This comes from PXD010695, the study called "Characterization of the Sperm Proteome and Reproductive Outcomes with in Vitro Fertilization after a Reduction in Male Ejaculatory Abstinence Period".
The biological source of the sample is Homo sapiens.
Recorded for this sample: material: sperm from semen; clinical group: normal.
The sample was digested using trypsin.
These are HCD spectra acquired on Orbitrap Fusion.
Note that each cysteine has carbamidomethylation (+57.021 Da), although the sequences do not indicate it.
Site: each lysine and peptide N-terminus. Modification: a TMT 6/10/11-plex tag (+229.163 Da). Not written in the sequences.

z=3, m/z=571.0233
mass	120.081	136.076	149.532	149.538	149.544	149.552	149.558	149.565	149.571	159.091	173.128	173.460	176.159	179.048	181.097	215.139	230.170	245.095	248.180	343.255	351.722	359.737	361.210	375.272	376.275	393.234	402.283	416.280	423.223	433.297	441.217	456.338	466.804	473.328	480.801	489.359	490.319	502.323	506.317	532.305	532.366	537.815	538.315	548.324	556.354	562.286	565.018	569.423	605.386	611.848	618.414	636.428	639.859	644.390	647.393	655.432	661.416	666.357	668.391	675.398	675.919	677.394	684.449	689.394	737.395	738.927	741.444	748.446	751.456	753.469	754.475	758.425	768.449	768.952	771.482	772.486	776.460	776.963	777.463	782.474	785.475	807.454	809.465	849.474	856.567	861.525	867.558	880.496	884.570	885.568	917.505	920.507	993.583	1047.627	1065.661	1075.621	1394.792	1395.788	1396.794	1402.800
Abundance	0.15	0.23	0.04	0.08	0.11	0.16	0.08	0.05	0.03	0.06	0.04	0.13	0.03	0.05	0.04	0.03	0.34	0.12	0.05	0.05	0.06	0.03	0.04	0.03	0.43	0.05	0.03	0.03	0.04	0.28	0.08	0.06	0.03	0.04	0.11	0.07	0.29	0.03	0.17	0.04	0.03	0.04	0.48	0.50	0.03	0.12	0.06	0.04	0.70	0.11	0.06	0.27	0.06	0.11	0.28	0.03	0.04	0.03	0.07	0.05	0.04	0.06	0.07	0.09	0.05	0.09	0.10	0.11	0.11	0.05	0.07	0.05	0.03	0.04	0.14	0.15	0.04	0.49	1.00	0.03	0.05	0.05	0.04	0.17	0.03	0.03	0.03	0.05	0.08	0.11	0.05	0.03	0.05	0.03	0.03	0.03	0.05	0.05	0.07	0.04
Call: MKLEDFIK
Assignment confidence: fairly high, 90%
Lower-ranked matches: none in contention
Formula: C71[13C]12H138N13[15N]3O19S | Calculated mass: 1710.0358 Da | Error: +7.1 ppm | Bond coverage: 7 of 7 | Source protein: IQ motif and SEC7 domain-containing protein 1 (IQSEC1, Q6DN90) | Residues: 677-684 | Protein's organism: Homo sapiens | Precursor neutral mass: 1710.048 Da | Stretches of unproven order: none
Fragment annotation:
120.081  F immonium
230.170  cleaved tag
359.737  b2 2+
361.210  b1
376.275  y1
416.280  b3 2+
480.801  b4 2+
489.359  y2
538.315  b5 2+
565.018  parent-H2O 3+
611.848  b6 2+
618.414  y3-H2O
636.428  y3
668.391  b7 2+
675.919  y7 2+
751.456  y4
880.496  y5
993.583  y6
1047.627  a5
1075.621  b5